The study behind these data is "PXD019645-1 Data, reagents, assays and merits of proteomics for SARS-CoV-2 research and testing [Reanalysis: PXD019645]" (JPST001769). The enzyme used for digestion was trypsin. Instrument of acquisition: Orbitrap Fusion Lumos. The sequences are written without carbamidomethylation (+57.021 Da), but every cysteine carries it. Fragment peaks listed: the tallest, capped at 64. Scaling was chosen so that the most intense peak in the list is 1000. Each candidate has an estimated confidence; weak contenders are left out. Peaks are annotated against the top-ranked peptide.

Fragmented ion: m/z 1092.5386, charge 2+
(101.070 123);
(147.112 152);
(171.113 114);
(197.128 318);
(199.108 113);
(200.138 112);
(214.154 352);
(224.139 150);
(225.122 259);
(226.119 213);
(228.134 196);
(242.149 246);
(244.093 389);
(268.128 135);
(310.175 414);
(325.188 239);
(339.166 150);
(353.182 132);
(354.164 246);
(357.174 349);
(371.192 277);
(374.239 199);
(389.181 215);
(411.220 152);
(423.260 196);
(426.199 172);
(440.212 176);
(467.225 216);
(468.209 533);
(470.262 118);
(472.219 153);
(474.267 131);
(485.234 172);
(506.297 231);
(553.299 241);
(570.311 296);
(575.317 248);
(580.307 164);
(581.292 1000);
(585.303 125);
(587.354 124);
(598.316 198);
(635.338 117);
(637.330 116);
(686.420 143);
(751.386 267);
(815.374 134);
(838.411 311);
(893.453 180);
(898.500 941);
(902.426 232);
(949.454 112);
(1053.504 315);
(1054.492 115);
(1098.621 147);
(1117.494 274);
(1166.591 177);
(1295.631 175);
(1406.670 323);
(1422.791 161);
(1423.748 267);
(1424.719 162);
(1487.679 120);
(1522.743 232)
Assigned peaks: {"147.112": "y1 +K", "310.175": "y2 +Y", "423.260": "y3 +L", "815.374": "y6 +NM[Oxidation]M", "1117.494": "y9 +SQS", "1487.679": "y12 +QEL", "242.149": "b2 +QL", "371.192": "b3 +E", "485.234": "b4 +N", "598.316": "b5 +L", "838.411": "y7-CH4SO", "1053.504": "y9-CH4SO", "1295.631": "y11-CH4SO", "1522.743": "y13-CH4SO", "224.139": "b2-H2O", "225.122": "b2-NH3", "353.182": "b3-H2O", "354.164": "b3-NH3", "467.225": "b4-H2O", "468.209": "b4-NH3", "580.307": "b5-H2O", "581.292": "b5-NH3", "101.070": "a1", "214.154": "a2", "339.166": "int. LEN-H2O", "357.174": "int. LEN", "470.262": "int. LENL"}
Top hit: QLENLVQELSQSNM[Oxidation]MLYK
ID confidence: 60%
Alternatives: QLENLVQELSQSNMM[Oxidation]LYK - 40%